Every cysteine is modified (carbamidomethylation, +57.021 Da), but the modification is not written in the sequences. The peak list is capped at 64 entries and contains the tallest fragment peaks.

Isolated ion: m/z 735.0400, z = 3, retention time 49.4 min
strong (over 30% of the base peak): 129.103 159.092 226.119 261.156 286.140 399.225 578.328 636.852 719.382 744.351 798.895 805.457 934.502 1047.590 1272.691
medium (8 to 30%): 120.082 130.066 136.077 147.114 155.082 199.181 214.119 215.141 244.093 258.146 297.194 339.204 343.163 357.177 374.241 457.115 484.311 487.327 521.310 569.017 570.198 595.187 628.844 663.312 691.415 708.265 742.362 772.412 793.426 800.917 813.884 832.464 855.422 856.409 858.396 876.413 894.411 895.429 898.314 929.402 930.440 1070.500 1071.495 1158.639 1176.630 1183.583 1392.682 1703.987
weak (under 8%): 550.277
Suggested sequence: VNESSLNWPQLENIGNFIK with an M+1 precursor
Certainty: 0.80
Lower-ranked matches: VNESSLN(+0.98)WPQLENIGNFIK 0.05
Protein: Calponin-3 (CNN3, Q15417)
Organism: Homo sapiens
Precursor neutral mass: 2202.098 Da (M+1 peak)
Ion assignments for the first candidate:
ion	m/z
imm F	120.08
y(1)-H2O	129.10
y(1)	147.11
imm W	159.09
b(2)	214.12
int PQ	226.12
int NE	244.09
y(4)²⁺	261.16
int PQL	339.20
b(3)	343.16
int LEN	357.18
y(4)	521.31
y(5)	578.33
y(11)²⁺	636.85
y(6)	691.42
b(7)	744.35
y(7)	805.46
b(8)	930.44
y(8)	934.50
y(9)	1047.59
y(11)	1272.69

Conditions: This one is from Homo sapiens. Digested with trypsin. Ions fragmented via HCD.